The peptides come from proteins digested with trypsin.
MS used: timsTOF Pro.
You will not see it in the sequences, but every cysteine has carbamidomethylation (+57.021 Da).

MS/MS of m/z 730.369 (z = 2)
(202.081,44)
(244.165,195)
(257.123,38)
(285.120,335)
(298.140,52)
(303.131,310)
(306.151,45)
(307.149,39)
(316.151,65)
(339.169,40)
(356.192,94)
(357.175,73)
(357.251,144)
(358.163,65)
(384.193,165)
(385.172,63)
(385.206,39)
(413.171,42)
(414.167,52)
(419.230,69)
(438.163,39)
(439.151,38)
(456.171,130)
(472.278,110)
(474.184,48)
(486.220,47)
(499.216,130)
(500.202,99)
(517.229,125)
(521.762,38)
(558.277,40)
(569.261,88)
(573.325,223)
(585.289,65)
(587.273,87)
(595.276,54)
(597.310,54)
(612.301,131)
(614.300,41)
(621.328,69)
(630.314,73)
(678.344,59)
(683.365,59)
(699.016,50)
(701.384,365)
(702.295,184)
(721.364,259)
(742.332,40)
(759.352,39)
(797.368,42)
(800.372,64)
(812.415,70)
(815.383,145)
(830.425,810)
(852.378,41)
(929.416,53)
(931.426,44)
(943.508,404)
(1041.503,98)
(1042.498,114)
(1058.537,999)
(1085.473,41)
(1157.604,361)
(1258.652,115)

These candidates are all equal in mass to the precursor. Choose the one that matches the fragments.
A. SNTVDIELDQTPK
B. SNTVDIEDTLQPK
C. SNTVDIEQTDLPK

Answer C: SNTVDIEQTDLPK.

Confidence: confident, 99%
Ion assignments: y9 = 1058.537; y7 = 830.425; y8 = 943.508; y6 = 701.384; y10 = 1157.604; b3-H2O = 285.120; b3 = 303.131; parent-H2O^2 = 721.364; y5 = 573.325; y2 = 244.165; b4-H2O = 384.193; y3 = 357.251; b6-H2O = 612.301; b5-H2O = 499.216; b5 = 517.229; y11 = 1258.652; y9-NH3 M+1 = 1042.498; y4 = 472.278; b5-NH3 = 500.202; y9-NH3 = 1041.503; b6 = 630.314; y7-H2O = 812.415; int. TVD = 316.151; int. DIE = 358.163; b4-NH3 = 385.172; y12-NH3^2 = 678.344; y6-H2O = 683.365; int. TVD-H2O = 298.140; int. EQTD = 474.184; int. DIEQ = 486.220; b2 = 202.081; b10-H2O = 1085.473; b7-NH3 = 742.332; b7 = 759.352